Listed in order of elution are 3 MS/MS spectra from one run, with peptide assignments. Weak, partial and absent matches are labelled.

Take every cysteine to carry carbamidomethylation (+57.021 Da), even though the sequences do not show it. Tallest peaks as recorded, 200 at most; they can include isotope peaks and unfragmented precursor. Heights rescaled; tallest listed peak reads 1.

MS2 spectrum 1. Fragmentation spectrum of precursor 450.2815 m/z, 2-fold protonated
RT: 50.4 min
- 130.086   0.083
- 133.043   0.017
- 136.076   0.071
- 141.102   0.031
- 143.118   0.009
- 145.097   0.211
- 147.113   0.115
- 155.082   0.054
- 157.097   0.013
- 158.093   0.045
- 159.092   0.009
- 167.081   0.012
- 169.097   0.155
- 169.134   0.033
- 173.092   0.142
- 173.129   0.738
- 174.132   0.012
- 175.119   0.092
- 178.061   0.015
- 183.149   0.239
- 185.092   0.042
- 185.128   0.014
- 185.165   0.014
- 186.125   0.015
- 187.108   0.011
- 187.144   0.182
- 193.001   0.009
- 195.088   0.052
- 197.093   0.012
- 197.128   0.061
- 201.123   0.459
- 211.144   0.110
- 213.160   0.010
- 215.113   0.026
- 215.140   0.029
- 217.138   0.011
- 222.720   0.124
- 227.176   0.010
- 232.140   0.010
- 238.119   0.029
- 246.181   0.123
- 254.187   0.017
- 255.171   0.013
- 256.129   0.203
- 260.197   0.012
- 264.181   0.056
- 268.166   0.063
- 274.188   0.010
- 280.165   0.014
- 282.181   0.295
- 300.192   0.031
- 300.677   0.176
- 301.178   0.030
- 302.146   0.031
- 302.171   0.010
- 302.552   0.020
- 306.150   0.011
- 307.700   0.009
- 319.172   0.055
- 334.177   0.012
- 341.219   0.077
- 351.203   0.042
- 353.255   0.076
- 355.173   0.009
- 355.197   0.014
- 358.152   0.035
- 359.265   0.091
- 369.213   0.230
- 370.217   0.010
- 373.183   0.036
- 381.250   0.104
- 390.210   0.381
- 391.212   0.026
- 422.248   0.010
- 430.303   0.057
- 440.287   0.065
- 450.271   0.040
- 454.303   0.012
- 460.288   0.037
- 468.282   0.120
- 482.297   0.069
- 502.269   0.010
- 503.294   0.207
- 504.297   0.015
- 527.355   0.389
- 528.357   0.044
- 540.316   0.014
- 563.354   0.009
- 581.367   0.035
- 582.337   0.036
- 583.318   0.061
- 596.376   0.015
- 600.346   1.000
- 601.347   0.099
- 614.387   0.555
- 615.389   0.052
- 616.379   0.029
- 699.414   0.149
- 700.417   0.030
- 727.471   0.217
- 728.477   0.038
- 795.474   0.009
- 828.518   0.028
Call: unidentified
Some peaks fit a peptide that may have been co-isolated: SIVPIASGR [z=2] - y1 175.119, b2 201.123, y2 232.140, b3 300.192, y3 319.172, y4 390.210, y5 503.294, b6 581.367, y6 600.346, y7 699.414

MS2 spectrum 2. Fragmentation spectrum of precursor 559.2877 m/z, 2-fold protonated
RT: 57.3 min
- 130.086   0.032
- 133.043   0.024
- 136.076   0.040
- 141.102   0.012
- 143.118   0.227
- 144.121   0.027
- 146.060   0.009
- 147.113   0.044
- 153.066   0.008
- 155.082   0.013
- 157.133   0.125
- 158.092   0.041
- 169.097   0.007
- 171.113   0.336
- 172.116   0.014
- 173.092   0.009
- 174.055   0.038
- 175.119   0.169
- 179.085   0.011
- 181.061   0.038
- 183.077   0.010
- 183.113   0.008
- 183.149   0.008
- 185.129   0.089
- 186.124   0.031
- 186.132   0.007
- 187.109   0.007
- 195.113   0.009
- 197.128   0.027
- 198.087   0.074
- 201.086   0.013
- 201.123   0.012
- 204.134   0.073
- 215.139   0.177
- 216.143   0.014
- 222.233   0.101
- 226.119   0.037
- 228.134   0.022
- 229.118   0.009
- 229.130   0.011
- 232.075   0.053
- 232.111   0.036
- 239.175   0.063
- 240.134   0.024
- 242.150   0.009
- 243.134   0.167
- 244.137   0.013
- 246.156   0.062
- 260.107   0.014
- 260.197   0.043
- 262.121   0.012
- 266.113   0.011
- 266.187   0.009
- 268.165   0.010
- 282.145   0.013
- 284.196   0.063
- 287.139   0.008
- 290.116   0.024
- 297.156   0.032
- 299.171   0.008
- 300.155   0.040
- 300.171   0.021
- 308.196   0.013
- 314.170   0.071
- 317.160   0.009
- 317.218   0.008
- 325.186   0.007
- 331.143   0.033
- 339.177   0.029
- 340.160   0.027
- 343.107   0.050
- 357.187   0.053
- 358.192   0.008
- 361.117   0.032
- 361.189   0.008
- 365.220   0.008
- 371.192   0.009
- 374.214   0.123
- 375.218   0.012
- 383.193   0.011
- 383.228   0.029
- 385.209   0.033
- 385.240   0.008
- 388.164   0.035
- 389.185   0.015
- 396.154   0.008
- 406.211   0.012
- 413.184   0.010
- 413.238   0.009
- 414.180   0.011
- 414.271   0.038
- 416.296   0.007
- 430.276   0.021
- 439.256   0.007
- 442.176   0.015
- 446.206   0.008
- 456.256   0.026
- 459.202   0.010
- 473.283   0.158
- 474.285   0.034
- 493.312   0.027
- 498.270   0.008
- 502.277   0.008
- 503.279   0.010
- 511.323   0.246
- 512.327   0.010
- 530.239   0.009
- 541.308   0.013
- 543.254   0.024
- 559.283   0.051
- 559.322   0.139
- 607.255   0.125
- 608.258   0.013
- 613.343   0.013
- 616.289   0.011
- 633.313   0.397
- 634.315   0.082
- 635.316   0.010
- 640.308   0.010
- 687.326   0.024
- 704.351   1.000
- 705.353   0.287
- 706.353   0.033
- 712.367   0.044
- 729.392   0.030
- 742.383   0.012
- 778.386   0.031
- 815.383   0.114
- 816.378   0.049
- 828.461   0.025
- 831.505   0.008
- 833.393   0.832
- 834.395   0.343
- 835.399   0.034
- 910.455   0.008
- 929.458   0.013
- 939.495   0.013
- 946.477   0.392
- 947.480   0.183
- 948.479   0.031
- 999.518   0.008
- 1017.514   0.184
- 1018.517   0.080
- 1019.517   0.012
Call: unidentified

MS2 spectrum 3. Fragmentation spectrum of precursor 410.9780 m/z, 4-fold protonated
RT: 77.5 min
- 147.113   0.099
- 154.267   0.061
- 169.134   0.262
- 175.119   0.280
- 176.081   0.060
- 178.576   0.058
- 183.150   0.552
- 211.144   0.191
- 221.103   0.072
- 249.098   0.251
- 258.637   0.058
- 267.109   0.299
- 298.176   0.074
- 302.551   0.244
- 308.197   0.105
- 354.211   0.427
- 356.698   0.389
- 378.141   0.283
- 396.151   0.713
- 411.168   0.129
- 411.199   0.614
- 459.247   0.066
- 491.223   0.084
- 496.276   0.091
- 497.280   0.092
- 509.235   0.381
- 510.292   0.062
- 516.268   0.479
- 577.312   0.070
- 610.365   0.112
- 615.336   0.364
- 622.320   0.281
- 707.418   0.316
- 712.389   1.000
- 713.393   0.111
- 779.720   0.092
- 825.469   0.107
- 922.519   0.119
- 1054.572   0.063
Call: unidentified

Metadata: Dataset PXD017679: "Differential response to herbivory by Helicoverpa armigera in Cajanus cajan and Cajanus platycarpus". organism=Cajanus cajan. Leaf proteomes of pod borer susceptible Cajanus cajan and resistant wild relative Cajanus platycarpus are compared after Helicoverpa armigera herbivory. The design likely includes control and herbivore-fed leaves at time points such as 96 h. Experimental condition: material: leaf. The proteins underwent trypsin digestion. Spectra were acquired on Q Exactive HF.